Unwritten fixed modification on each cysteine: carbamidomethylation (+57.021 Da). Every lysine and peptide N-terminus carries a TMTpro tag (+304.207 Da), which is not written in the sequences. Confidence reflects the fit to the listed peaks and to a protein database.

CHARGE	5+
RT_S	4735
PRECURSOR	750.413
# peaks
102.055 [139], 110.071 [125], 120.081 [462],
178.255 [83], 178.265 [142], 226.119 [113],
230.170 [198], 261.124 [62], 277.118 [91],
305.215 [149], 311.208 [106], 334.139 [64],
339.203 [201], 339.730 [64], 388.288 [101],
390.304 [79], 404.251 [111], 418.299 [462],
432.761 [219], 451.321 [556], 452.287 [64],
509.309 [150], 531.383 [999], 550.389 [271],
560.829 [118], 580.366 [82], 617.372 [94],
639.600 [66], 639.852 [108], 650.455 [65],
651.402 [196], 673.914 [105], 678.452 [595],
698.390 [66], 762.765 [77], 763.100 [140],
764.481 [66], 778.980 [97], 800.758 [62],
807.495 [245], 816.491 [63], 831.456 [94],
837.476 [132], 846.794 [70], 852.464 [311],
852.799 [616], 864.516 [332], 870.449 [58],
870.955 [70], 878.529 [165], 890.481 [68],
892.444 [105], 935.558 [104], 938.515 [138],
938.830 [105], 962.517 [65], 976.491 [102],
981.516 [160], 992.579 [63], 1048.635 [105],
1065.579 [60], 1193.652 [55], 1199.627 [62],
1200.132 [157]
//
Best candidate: LLFEGAGSNPGDKTLEDRFFEHEVK (confidence 99%)
Modified residues: only the fixed ones; Theoretical neutral mass: 3747.0090 Da; Intensity explained: 59%; Bond coverage: 14 of 24; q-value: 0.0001; Protein match: V-type proton ATPase subunit d 1 (Atp6v0d1, P51863); Residues: 276-300; Species: Mus musculus; Measured neutral mass: 3747.029 Da; Residues the ladder does not order: P10-D12, K13-D17, R18-E21, H22-E23
Marked peaks: 451.321 (y1); 550.389 (y2); 816.491 (y4); 698.390 (y8^2); 762.765 (y13^3); 852.464 (y16^3); 890.481 (y17^3); 418.299 (b1); 531.383 (b2); 678.452 (b3); 807.495 (b4); 864.516 (b5); 935.558 (b6); 992.579 (b7); 1193.652 (b9); 390.304 (a1); 650.455 (a3); 277.118 (int(FE)); 334.139 (int(FEG)); 102.055 (imm(E)); 110.071 (imm(H)); 120.081 (imm(F)); 305.215 (intact tag); 763.100 (y13^3 iso1); 852.799 (y16^3 iso1)

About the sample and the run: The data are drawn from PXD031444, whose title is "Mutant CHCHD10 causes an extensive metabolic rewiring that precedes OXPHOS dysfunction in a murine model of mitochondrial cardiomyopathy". The sample is from Mus musculus. Conditions of this sample: material: heart. Proteolysis was carried out with trypsin. Fragmentation was carried out by HCD, with Orbitrap Fusion Lumos as the instrument.